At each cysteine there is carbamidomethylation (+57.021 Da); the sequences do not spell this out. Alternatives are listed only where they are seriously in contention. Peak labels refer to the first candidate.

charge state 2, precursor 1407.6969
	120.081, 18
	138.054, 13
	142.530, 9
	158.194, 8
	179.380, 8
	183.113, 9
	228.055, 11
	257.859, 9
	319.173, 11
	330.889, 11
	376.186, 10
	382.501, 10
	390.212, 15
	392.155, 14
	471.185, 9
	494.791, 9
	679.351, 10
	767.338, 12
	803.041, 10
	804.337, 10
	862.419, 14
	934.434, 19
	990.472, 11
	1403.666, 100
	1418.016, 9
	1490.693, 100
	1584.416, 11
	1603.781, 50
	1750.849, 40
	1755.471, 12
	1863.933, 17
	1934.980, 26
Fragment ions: 1490.69 [y14]; 1403.67 [y13]; 1603.78 [y15]; 1750.85 [y16]; 1934.98 [y18]; 934.43 [b8-NH3]; 120.08 [F immonium]; 1863.93 [y17]; 390.21 [y4]; 862.42 [y8]; 392.16 [internal NNY]; 990.47 [y9]; 319.17 [y3]; 376.19 [b3]
Sequences that fit:
* IDFLNNYALFLSPSTQQASWQASGR (probable)
Monoisotopic mass: 2813.3773 Da
Mass error: +0.7 ppm
Matched intensity: 71%
Precursor neutral mass: 2813.379 Da
Order taken from the database: I1-F3, L4-Y7, P13-Q16, A18-Q21, S23-R25

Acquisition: The proteins were cleaved with trypsin. Acquired on Q Exactive.